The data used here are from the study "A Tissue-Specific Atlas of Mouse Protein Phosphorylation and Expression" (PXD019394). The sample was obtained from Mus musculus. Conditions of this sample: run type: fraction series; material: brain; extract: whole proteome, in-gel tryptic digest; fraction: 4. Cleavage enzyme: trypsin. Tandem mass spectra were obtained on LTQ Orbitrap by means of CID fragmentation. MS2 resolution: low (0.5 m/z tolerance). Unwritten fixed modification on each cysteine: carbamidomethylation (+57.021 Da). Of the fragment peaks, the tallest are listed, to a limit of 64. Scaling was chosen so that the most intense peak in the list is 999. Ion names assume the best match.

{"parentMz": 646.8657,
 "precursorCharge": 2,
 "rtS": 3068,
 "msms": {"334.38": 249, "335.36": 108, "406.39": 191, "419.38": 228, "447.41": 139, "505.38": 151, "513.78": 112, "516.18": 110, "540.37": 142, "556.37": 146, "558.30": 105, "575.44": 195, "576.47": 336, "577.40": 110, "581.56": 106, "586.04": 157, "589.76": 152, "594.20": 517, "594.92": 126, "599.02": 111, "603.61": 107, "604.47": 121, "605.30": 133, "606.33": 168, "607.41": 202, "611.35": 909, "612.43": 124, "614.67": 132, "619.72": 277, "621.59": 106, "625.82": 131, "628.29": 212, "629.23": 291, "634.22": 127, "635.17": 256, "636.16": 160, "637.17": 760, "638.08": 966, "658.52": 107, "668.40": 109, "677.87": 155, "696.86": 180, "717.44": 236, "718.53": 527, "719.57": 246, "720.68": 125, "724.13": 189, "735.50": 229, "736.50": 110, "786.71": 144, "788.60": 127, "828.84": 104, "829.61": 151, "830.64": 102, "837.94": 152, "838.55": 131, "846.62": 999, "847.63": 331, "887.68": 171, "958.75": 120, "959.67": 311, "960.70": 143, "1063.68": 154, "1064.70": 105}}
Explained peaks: 335.36 (y3 +TSK), 406.39 (y4 +A), 505.38 (y5 +V), 576.47 (y6 +A), 718.53 (y8 +AA), 846.62 (y9 +Q), 959.67 (y10 +I), 334.38 (b3 +YGL), 447.41 (b4 +I), 575.44 (b5 +Q), 717.44 (b7 +AA), 788.60 (b8 +A), 887.68 (b9 +V), 958.75 (b10 +A), 419.38 (a4), 638.08 (prec-H2O²⁺), 577.40 (y6 isotope), 719.57 (y8 isotope), 847.63 (y9 isotope), 960.70 (y10 isotope)
Candidate: YGLIQAAAVATSK, 99%
Modified residues: none | Molecular formula: C58H97N15O18 | Theoretical neutral mass: 1291.7136 Da | Precursor mass error: +2.5 ppm | Matched intensity: 42% | Cleavages seen: 7 of 12 | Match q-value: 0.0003 | Taxon: Mus musculus | Measured neutral mass: 1291.717 Da | Stretches of unproven order: Y1-L3, T11-K13